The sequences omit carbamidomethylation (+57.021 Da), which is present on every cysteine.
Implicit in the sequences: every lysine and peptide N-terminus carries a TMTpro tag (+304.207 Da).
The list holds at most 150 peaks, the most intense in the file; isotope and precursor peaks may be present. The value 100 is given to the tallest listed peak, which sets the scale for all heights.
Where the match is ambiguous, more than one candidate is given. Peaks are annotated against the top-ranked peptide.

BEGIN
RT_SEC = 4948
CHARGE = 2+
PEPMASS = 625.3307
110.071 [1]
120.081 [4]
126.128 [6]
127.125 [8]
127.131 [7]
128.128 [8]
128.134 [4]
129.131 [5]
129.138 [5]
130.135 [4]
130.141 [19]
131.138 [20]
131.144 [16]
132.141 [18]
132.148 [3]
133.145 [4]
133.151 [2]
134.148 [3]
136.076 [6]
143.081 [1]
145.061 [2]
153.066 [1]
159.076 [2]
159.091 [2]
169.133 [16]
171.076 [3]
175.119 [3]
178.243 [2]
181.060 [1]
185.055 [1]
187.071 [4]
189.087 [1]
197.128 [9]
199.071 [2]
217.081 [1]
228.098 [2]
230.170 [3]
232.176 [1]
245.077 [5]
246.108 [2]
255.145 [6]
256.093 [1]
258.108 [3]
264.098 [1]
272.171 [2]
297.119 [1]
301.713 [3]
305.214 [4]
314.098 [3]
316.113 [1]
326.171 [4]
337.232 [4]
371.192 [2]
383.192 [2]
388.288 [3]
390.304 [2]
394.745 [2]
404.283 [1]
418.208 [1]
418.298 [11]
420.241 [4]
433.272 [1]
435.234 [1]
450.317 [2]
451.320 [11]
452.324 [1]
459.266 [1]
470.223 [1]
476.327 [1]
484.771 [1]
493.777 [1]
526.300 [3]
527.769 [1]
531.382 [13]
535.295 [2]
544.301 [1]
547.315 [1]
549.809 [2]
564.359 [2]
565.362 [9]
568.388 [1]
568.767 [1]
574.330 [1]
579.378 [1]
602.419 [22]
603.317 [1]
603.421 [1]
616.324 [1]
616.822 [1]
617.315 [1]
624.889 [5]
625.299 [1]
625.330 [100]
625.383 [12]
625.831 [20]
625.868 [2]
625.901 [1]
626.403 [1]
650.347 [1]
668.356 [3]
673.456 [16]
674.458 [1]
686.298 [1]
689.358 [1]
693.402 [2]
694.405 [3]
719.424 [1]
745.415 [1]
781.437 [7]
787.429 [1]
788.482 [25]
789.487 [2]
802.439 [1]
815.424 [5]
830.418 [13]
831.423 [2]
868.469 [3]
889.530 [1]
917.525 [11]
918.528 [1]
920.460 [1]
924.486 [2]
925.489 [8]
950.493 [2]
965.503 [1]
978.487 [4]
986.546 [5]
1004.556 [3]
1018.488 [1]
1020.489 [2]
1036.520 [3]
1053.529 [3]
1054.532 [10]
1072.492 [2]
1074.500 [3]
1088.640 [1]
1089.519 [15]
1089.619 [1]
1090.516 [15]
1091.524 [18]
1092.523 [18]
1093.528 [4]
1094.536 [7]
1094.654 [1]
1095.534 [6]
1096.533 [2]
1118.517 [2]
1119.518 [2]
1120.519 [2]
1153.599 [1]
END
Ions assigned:
175.119  y_1 +R
272.171  y_2 +P
435.234  y_3 +Y
830.418  y_6 +FTF
420.241  b_1 +D
668.356  b_3 +FT
815.424  b_4 +F
978.487  b_5 +Y
255.145  y_2-NH3
418.208  y_3-NH3
650.347  b_3-H2O
787.429  a_4
950.493  a_5
616.324  precursor-H2O²⁺
616.822  precursor-NH3²⁺
625.330  precursor²⁺
120.081  F immonium
136.076  Y immonium
305.214  tag ion
126.128  reporter
127.125  reporter
127.131  reporter
128.128  reporter
128.134  reporter
129.131  reporter
129.138  reporter
130.135  reporter
130.141  reporter
131.138  reporter
131.144  reporter
132.141  reporter
132.148  reporter
133.145  reporter
133.151  reporter
134.148  reporter
625.831  precursor²⁺+i
831.423  y_6+i
Proposed peptides:
* DFTFYPR (0.50)

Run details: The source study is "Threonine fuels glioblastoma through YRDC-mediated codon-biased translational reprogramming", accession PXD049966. The sample material stems from Homo sapiens. Sample details: strain: GSC456; material: glioblastoma stem cells; health: glioblastoma; fraction: 04. The digesting enzyme was trypsin. Peptides were fragmented with HCD and the spectra were recorded on Orbitrap Fusion Lumos.